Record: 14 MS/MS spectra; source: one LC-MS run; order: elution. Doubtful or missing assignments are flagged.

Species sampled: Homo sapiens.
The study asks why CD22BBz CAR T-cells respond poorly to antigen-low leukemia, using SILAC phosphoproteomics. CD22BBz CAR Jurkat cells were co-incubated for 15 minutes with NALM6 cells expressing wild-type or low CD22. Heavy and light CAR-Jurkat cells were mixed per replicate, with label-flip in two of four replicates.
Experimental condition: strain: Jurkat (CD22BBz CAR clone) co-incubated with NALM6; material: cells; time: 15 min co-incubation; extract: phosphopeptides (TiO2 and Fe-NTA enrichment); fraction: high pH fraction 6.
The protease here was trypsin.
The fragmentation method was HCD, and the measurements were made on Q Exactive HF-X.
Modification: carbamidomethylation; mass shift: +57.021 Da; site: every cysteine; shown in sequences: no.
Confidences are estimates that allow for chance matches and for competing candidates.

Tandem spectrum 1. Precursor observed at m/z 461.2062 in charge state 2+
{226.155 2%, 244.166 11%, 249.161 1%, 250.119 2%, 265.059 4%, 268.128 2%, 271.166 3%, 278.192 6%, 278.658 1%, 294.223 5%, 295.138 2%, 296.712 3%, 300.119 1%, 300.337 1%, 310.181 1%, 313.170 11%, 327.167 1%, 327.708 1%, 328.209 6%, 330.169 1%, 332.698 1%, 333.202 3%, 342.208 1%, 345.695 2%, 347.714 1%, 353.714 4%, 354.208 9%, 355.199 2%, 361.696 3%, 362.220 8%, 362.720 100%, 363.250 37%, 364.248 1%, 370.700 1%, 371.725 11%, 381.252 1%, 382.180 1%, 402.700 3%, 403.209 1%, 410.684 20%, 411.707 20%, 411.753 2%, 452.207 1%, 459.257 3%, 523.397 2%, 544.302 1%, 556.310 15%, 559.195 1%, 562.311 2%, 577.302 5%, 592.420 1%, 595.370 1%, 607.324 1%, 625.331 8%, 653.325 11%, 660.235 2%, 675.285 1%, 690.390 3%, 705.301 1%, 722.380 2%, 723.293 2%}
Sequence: TPS[Phospho]PSQPK - 90%
Error: -2.8 ppm | Protein match: Sister chromatid cohesion protein PDS5 homolog B (PDS5B, Q9NTI5) | Location: 1381-1388 | Precursor neutral mass: 920.398 Da | Residues the ladder does not order: P2-S3, S5-Q6, P7-K8
Labelled peaks: [(244.166, "y2+"), (459.257, "y4+"), (556.310, "y5+"), (278.658, "y5++"), (410.684, "y7++"), (226.155, "y2-H2O+"), (355.199, "y3-NH3+"), (625.331, "y6-H3PO4+"), (705.301, "y6-H2O+"), (313.170, "y6-H3PO4++"), (722.380, "y7-H3PO4+"), (361.696, "y7-H3PO4++"), (268.128, "b3-H3PO4+"), (660.235, "b6-H2O+"), (452.207, "prec-H2O++")]

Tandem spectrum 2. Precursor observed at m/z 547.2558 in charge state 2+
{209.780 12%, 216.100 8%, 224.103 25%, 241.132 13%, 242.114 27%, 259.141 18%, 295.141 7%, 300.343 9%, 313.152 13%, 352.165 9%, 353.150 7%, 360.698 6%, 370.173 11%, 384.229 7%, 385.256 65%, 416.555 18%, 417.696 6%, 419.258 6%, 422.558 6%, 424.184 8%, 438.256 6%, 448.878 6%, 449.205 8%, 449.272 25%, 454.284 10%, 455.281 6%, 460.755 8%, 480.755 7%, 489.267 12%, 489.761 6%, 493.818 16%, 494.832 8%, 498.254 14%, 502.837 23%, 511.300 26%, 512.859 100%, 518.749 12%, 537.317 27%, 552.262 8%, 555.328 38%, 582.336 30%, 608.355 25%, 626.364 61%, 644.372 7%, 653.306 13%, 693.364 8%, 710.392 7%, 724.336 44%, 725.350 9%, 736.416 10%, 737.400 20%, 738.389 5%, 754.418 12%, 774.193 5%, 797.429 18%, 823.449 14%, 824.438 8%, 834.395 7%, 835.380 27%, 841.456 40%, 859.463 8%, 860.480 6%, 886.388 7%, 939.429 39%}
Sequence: GPSQATS[Phospho]PIR - 98%
Error: +0.5 ppm | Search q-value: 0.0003 | Protein match: [F-actin]-monooxygenase MICAL3 (MICAL3, Q7RTP6) | Location: 1150-1159 | Precursor neutral mass: 1092.497 Da | Residues the ladder does not order: P8-R10
Labelled peaks: [(385.256, "y3+"), (552.262, "y4+"), (653.306, "y5+"), (724.336, "y6+"), (939.429, "y8+"), (518.749, "y9++"), (242.114, "b3+"), (370.173, "b4+"), (454.284, "y4-H3PO4+"), (555.328, "y5-H3PO4+"), (626.364, "y6-H3PO4+"), (754.418, "y7-H3PO4+"), (834.395, "y7-H2O+"), (835.380, "y7-NH3+"), (417.696, "y7-H2O++"), (841.456, "y8-H3PO4+"), (224.103, "b3-H2O+"), (352.165, "b4-H2O+"), (353.150, "b4-NH3+"), (424.184, "b5-NH3+"), (216.100, "int SQ"), (295.141, "int PSQ-H2O"), (313.152, "int PSQ")]

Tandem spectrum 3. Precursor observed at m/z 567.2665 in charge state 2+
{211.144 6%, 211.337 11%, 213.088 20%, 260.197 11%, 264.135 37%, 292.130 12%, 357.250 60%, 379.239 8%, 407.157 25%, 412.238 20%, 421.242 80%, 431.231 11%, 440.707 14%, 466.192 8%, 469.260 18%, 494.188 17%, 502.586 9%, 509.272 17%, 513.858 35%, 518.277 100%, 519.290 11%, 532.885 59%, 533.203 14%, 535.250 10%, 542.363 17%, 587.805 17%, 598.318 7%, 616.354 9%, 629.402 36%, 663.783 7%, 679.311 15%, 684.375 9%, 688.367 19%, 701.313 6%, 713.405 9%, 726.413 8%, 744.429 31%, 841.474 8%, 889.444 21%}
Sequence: [Gln->pyro-Glu]-QT[Phospho]PDSGKPLK - 99%
Error: +1.7 ppm | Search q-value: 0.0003 | Protein match: Proliferation marker protein Ki-67 (MKI67, P46013) | Location: 2948-2957 | Precursor neutral mass: 1132.518 Da | Residues the ladder does not order: Q1-T2, G6-K7, L9-K10
Labelled peaks: [(260.197, "y2+"), (357.250, "y3+"), (542.363, "y5+"), (629.402, "y6+"), (744.429, "y7+"), (841.474, "y8+"), (421.242, "y8++"), (726.413, "y7-H2O+"), (412.238, "y8-H2O++"), (292.130, "b3-H3PO4+"), (407.157, "b4-H3PO4+"), (494.188, "b5-H3PO4+"), (679.311, "b7-H3PO4+"), (889.444, "b9-H3PO4+"), (518.277, "prec-H3PO4++"), (211.144, "int PL"), (213.088, "int PD")]

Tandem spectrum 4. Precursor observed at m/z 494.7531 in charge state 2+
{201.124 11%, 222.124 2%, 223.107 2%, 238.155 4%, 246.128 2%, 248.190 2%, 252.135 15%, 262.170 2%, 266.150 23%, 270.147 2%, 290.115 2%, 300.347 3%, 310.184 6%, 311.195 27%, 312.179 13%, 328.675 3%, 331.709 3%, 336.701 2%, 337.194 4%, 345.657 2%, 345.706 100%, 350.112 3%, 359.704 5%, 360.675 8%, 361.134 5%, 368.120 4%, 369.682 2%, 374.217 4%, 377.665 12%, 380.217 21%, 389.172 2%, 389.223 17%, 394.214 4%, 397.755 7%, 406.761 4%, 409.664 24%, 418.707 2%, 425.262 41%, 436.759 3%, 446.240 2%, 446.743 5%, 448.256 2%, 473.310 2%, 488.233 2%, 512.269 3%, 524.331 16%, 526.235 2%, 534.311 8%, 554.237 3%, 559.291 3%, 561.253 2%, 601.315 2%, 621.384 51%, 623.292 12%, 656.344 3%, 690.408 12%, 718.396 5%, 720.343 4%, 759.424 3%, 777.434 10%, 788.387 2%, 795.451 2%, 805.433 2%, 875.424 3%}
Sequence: LSS[Phospho]PVLHR - 95%
Error: +1.4 ppm | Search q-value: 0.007 | Protein match: Drebrin (DBN1, Q16643) | Location: 140-147 | Precursor neutral mass: 987.492 Da | Residues the ladder does not order: L1-S2, H7-R8
Labelled peaks: [(312.179, "y2+"), (425.262, "y3+"), (524.331, "y4+"), (621.384, "y5+"), (311.195, "y5++"), (788.387, "y6+"), (201.124, "b2+"), (368.120, "b3+"), (690.408, "y6-H3PO4+"), (345.706, "y6-H3PO4++"), (777.434, "y7-H3PO4+"), (389.223, "y7-H3PO4++"), (270.147, "b3-H3PO4+"), (350.112, "b3-H2O+")]

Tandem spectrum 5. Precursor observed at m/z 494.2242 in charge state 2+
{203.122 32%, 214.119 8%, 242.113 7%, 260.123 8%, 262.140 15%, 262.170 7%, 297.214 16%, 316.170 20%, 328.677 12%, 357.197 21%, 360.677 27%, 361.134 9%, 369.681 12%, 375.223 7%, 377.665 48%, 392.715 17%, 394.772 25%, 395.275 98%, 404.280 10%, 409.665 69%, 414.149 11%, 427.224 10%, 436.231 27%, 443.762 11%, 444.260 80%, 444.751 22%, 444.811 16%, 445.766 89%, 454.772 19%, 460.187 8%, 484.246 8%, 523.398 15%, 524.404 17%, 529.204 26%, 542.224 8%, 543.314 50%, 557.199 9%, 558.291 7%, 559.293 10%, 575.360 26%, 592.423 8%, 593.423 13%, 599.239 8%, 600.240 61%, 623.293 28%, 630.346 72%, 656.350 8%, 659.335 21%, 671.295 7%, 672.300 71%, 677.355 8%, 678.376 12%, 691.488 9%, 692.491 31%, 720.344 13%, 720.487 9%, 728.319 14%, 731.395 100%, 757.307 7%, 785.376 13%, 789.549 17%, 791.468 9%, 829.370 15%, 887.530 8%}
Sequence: SATSVS[Phospho]LDK - 98%
Error: +1.7 ppm | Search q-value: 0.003 | Protein match: Intermembrane lipid transfer protein VPS13D (VPS13D, Q5THJ4) | Location: 1062-1070 | Precursor neutral mass: 986.434 Da | Residues the ladder does not order: S1-A2, S4-V5, D8-K9
Labelled peaks: [(262.140, "y2+"), (375.223, "y3+"), (542.224, "y4+"), (728.319, "y6+"), (829.370, "y7+"), (260.123, "b3+"), (543.314, "y5-H3PO4+"), (630.346, "y6-H3PO4+"), (731.395, "y7-H3PO4+"), (242.113, "b3-H2O+")]

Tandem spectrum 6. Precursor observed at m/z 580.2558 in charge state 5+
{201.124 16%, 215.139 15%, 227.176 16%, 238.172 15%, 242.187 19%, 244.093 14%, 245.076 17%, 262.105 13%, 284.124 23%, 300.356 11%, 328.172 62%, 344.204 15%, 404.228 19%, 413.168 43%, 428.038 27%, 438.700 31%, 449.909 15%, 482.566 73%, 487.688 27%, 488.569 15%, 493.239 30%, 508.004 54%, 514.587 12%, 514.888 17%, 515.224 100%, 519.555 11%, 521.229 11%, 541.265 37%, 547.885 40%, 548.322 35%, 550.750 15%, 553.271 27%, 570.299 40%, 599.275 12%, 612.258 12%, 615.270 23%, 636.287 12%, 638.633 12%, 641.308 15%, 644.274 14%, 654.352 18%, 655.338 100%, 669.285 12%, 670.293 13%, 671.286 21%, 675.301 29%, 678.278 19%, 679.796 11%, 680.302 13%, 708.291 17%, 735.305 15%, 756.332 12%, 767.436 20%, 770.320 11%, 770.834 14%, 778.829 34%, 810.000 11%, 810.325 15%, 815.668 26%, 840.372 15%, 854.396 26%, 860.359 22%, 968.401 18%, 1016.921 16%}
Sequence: LLKPGEEPSEYT[Phospho]DEEDTKDHNKQD - 90% or LLKPGEEPS[Phospho]EYTDEEDTKDHNKQD - 5%
Positional isomers that this scan does not fully resolve.
Error: +4.8 ppm | Protein match: Membrane-associated progesterone receptor component 2 (PGRMC2, O15173) | Location: 200-223 | Precursor neutral mass: 2896.243 Da | Residues the ladder does not order: K3-E7, P8-D13, T17-K18, H20-K22, Q23-D24
Labelled peaks for the leading candidate: [(262.105, "y2+"), (641.308, "y5+"), (756.332, "y6+"), (493.239, "y8++"), (550.750, "y9++"), (615.270, "y10++"), (679.796, "y11++"), (227.176, "b2+"), (767.436, "b7+"), (770.320, "b13++"), (244.093, "y2-H2O+"), (245.076, "y2-NH3+"), (671.286, "y11-NH3++"), (778.829, "y13-H3PO4++"), (860.359, "y14-H3PO4++"), (968.401, "y16-H3PO4++"), (1016.921, "y17-H3PO4++"), (284.124, "int PGE"), (413.168, "int PGEE"), (680.302, "y11++ M+1")]

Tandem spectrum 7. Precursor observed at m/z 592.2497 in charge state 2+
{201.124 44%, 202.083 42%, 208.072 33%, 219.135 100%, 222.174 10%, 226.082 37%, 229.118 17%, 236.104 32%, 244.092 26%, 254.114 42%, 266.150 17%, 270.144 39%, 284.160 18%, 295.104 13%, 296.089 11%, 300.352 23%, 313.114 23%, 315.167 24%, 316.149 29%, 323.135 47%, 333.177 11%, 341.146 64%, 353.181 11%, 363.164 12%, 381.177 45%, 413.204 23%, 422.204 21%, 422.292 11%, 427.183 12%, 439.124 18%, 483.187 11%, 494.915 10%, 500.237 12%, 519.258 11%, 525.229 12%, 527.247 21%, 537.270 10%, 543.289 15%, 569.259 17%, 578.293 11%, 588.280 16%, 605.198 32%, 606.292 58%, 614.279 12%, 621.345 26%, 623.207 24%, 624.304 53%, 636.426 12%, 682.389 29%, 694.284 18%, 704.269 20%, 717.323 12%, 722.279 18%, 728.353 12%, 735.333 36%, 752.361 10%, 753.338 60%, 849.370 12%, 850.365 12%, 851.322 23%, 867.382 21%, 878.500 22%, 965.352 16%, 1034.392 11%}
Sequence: S[Phospho]PSSPSVENSI - 55% or SPS[Phospho]SPSVENSI - 25% or SPSS[Phospho]PSVENSI - 15%
Positional isomers that this scan does not fully resolve.
Precursor neutral mass: 1182.485 Da
Labelled peaks for the leading candidate: [(219.135, "y2+"), (333.177, "y3+"), (439.124, "b4+"), (623.207, "b6+"), (722.279, "b7+"), (851.322, "b8+"), (201.124, "y2-H2O+"), (315.167, "y3-H2O+"), (316.149, "y3-NH3+"), (728.353, "y7-NH3+"), (254.114, "b3-H3PO4+"), (341.146, "b4-H3PO4+"), (525.229, "b6-H3PO4+"), (605.198, "b6-H2O+"), (624.304, "b7-H3PO4+"), (704.269, "b7-H2O+"), (753.338, "b8-H3PO4+"), (867.382, "b9-H3PO4+"), (1034.392, "b10-H2O+"), (694.284, "a7+"), (202.083, "int NS"), (226.082, "int EN-H2O"), (229.118, "int VE"), (244.092, "int EN"), (266.150, "int PSV-H2O"), (284.160, "int PSV"), (413.204, "int PSVE"), (527.247, "int PSVEN"), (614.279, "int PSVENS")]

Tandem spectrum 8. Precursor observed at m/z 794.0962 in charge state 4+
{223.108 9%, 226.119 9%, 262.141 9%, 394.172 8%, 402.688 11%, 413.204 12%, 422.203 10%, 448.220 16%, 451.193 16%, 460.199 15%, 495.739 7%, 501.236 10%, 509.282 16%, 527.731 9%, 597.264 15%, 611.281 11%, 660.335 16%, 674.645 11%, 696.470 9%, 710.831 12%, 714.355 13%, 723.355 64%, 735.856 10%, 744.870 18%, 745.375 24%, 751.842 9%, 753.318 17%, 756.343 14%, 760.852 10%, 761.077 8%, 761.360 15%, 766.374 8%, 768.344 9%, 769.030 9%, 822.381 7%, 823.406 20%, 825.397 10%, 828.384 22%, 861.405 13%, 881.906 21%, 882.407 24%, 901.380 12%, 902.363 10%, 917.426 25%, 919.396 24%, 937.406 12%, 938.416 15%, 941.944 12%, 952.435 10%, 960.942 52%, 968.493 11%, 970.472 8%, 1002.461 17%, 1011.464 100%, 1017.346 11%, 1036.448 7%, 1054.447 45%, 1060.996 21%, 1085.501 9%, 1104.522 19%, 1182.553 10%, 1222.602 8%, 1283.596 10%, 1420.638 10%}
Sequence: ENKENSS[Phospho]PSVTSANLDHTKPCWYWDK - 70% or ENKENS[Phospho]SPSVTSANLDHTKPCWYWDK - 30%
Positional isomers that this scan does not fully resolve.
Protein match: Cyclin-K (CCNK, O75909) | Location: 3-28 | Precursor neutral mass: 3172.356 Da
Labelled peaks for the leading candidate: [(262.141, "y2+"), (448.220, "y3+"), (611.281, "y4+"), (1054.447, "y7+"), (527.731, "y7++"), (1182.553, "y8+"), (1283.596, "y9+"), (1420.638, "y10+"), (710.831, "y10++"), (768.344, "y11++"), (881.906, "y13++"), (917.426, "y14++"), (960.942, "y15++"), (1011.464, "y16++"), (674.645, "y16+++"), (1060.996, "y17++"), (1104.522, "y18++"), (769.030, "y19+++"), (501.236, "b4+"), (1036.448, "y7-H2O+"), (952.435, "y15-NH3++"), (1002.461, "y16-H2O++"), (597.264, "b5-H2O+"), (828.384, "b16-H3PO4++"), (882.407, "y13++ M+1")]

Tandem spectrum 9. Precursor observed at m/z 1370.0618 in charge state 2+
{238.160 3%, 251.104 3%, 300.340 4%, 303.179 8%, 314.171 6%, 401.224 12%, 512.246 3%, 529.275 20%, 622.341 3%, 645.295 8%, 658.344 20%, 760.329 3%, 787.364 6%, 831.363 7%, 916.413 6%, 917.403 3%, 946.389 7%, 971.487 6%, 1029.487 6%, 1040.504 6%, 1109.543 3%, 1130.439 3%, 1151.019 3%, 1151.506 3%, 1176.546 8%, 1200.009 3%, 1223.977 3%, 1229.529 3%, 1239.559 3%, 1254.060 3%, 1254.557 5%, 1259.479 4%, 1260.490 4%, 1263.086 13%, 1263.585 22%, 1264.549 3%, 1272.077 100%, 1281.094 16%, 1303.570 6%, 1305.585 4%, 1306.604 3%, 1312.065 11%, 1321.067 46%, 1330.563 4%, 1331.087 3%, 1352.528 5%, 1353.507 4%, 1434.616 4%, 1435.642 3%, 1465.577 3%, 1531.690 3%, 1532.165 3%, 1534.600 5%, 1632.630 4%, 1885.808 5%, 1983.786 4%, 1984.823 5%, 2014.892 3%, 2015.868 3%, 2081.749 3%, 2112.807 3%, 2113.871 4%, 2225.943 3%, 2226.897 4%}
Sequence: LESTARPSES[Phospho]S[Phospho]EEFLEEEPEQR - 90% or LESTARPS[Phospho]ESS[Phospho]EEFLEEEPEQR - 5%
Positional isomers that this scan does not fully resolve.
Error: +3.4 ppm | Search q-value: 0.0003 | Protein match: Soluble lamin-associated protein of 75 kDa (FAM169A, Q9Y6X4) | Location: 369-390 | Precursor neutral mass: 2738.109 Da | Residues the ladder does not order: L1-R6, P7-E9, P19-E20, Q21-R22
Labelled peaks for the leading candidate: [(303.179, "y2+"), (529.275, "y4+"), (787.364, "y6+"), (916.413, "y7+"), (1029.487, "y8+"), (1176.546, "y9+"), (1305.585, "y10+"), (1434.616, "y11+"), (2081.749, "y16+"), (658.344, "b6+"), (971.487, "b9+"), (512.246, "y4-NH3+"), (1200.009, "y20-H3PO4++"), (1264.549, "y21-H3PO4++"), (1040.504, "b10-H3PO4+"), (1465.577, "b13-H3PO4+"), (1983.786, "b17-H3PO4+"), (1321.067, "prec-H3PO4++")]

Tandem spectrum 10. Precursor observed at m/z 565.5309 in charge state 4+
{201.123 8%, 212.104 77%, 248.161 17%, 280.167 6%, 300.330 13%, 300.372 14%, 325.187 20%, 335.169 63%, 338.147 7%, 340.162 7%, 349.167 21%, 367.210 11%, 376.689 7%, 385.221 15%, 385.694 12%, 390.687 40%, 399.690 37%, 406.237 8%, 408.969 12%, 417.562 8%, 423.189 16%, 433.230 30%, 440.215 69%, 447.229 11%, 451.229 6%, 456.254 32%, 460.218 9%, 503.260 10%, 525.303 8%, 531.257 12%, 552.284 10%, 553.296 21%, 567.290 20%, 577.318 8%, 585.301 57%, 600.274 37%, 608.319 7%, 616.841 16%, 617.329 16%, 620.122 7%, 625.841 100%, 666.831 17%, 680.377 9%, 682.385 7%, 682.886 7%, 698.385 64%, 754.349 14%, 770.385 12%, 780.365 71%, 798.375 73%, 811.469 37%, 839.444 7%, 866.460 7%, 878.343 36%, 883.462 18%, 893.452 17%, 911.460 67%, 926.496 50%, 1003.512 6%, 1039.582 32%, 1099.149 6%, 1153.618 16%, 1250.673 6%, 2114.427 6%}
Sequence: SRESAS[Phospho]PTIPNLDLLEAHTK - 98%
Error: +0.0 ppm | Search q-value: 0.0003 | Protein match: Lysine-specific demethylase PHF2 (PHF2, O75151) | Location: 534-553 | Precursor neutral mass: 2258.094 Da | Residues the ladder does not order: S1-S4, S6-T8, T19-K20
Labelled peaks: [(248.161, "y2+"), (385.221, "y3+"), (456.254, "y4+"), (585.301, "y5+"), (698.385, "y6+"), (811.469, "y7+"), (406.237, "y7++"), (926.496, "y8+"), (1039.582, "y9+"), (1153.618, "y10+"), (577.318, "y10++"), (1250.673, "y11+"), (625.841, "y11++"), (417.562, "y11+++"), (682.385, "y12++"), (460.218, "b4+"), (531.257, "b5+"), (367.210, "y3-H2O+"), (567.290, "y5-H2O+"), (680.377, "y6-H2O+"), (616.841, "y11-H2O++"), (617.329, "y11-NH3++"), (600.274, "b6-H3PO4+"), (349.167, "b7-H3PO4++"), (798.375, "b8-H3PO4+"), (878.343, "b8-H2O+"), (399.690, "b8-H3PO4++"), (911.460, "b9-H3PO4+"), (503.260, "a5+"), (212.104, "int PN"), (325.187, "int IPN"), (338.147, "int EAH"), (440.215, "int PNLD"), (451.229, "int LEAH"), (553.296, "int PNLDL"), (682.886, "y12++ M+1")]

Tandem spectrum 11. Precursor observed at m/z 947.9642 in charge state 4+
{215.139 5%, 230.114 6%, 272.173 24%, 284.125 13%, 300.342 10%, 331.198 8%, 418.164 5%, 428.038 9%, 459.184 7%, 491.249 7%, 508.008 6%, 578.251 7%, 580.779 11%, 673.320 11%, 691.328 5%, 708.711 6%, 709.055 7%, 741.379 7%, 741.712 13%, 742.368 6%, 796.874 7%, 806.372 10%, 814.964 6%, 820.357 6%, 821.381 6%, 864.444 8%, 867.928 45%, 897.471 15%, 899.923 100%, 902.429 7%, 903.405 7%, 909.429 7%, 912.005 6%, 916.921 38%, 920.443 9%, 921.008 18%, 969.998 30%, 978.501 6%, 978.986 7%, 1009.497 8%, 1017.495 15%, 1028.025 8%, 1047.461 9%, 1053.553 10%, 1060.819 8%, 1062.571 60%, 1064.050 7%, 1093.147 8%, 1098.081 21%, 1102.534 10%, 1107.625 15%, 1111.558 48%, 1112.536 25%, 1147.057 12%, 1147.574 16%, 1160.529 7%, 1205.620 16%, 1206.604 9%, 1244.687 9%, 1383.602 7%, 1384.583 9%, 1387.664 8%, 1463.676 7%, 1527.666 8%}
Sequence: SSSSQTLTQFDSNIAPADPDTAIVHPVPIRMT[Phospho]PSK - 80% or SSSSQTLTQFDSNIAPADPDTAIVHPVPIRMTPS[Phospho]K - 10%
Positional isomers that this scan does not fully resolve.
Protein match: RalBP1-associated Eps domain-containing protein 1 (REPS1, Q96D71) | Location: 428-462 | Precursor neutral mass: 3787.828 Da
Labelled peaks for the leading candidate: [(331.198, "y3+"), (1009.497, "y8+"), (1205.620, "y10+"), (969.998, "y17++"), (1111.558, "y20++"), (741.379, "y20+++"), (1147.057, "y21++"), (1147.574, "y31+++"), (578.251, "b6+"), (691.328, "b7+"), (920.443, "b9+"), (1383.602, "b13+"), (1107.625, "y10-H3PO4+"), (1244.687, "y11-H3PO4+"), (814.964, "y15-H3PO4++"), (921.008, "y17-H3PO4++"), (1062.571, "y20-H3PO4++"), (1102.534, "y20-H2O++"), (1098.081, "y21-H3PO4++"), (459.184, "b5-H2O+"), (673.320, "b7-H2O+"), (902.429, "b9-H2O+"), (903.405, "b9-NH3+"), (284.125, "int PAD"), (741.712, "y20+++ M+1")]

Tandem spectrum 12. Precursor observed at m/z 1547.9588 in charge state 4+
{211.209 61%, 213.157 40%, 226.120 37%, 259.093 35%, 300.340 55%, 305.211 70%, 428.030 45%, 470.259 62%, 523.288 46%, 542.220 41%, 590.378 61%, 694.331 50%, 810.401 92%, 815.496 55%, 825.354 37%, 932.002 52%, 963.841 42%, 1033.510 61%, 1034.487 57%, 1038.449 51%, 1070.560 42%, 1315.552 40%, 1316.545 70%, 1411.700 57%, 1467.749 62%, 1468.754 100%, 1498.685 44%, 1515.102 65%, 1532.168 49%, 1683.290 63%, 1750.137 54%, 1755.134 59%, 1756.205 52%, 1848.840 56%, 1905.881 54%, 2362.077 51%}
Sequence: no peptide assigned
Precursor neutral mass: 6187.806 Da

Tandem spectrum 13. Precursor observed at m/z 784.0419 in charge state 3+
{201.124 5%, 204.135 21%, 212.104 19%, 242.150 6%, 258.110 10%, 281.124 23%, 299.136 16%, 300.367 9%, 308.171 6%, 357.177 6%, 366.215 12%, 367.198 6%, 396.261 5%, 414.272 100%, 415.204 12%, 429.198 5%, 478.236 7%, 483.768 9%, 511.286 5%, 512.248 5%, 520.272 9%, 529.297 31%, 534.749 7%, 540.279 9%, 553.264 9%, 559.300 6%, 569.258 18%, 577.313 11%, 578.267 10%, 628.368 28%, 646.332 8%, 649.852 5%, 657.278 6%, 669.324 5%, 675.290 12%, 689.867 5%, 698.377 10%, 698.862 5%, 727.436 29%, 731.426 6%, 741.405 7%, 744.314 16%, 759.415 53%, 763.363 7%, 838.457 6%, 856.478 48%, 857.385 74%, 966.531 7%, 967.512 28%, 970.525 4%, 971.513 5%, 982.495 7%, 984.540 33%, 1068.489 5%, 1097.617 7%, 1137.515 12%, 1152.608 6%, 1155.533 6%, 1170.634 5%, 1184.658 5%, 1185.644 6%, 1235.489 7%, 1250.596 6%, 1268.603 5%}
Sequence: unknown
Precursor neutral mass: 2349.104 Da

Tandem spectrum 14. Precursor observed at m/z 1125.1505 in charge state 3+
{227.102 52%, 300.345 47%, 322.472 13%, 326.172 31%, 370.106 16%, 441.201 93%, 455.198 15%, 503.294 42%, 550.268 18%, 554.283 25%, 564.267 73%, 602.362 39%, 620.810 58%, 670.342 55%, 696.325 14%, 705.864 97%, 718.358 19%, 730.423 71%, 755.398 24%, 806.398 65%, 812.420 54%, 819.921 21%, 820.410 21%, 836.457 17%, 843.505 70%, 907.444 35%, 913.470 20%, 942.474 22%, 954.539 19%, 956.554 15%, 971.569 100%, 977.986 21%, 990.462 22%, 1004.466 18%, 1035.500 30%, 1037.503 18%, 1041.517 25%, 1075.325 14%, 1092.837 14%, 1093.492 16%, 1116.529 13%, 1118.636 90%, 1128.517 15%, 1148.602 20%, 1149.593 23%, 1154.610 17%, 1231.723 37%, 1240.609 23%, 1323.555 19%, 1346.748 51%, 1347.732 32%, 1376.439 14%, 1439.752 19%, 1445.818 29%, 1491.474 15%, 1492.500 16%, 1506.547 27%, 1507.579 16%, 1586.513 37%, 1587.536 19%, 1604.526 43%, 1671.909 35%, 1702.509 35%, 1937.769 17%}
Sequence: TS[Phospho]DDGGDS[Phospho]PEHDTDIPEVDLFQLQVNTLR - 50% or T[Phospho]SDDGGDS[Phospho]PEHDTDIPEVDLFQLQVNTLR - 20% or TSDDGGDS[Phospho]PEHDT[Phospho]DIPEVDLFQLQVNTLR - 5%
Positional isomers that this scan does not fully resolve.
Precursor neutral mass: 3372.430 Da
Labelled peaks for the leading candidate: [(503.294, "y4+"), (602.362, "y5+"), (730.423, "y6+"), (843.505, "y7+"), (971.569, "y8+"), (1118.636, "y9+"), (1231.723, "y10+"), (1346.748, "y11+"), (1445.818, "y12+"), (1671.909, "y14+"), (836.457, "y14++"), (1702.509, "b15+"), (954.539, "y8-NH3+"), (1376.439, "b13-H3PO4+"), (1491.474, "b14-H3PO4+"), (1604.526, "b15-H3PO4+"), (326.172, "int DIP"), (441.201, "int PEVD"), (554.283, "int PEVDL")]